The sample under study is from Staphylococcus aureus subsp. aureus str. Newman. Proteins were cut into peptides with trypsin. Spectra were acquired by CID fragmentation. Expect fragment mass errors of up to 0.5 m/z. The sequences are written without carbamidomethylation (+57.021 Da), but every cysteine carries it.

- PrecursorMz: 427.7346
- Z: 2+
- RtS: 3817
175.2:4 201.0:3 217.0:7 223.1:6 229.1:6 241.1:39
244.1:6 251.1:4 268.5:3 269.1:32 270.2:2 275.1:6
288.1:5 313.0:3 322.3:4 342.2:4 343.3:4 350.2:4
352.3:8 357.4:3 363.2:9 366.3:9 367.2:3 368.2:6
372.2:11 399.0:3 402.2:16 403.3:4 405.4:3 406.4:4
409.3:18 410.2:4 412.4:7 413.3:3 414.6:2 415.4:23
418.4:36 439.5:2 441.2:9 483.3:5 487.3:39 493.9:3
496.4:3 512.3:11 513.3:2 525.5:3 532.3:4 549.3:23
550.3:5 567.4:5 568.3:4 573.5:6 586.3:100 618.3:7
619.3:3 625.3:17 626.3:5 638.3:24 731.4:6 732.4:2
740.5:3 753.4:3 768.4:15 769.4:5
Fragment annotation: y4 at 372.2, y5 +D at 487.3, y6 +V at 586.3, b2 +(+26.02)-EL at 269.1, b3 +V at 368.2, b4 +D at 483.3, b2-H2O at 251.1, a2 at 241.1, a5 at 512.3, parent-H2O^2 at 418.4
Hits:
1) (+26.02)-ELVDGAPK (45%)
Precursor neutral mass: 853.455 Da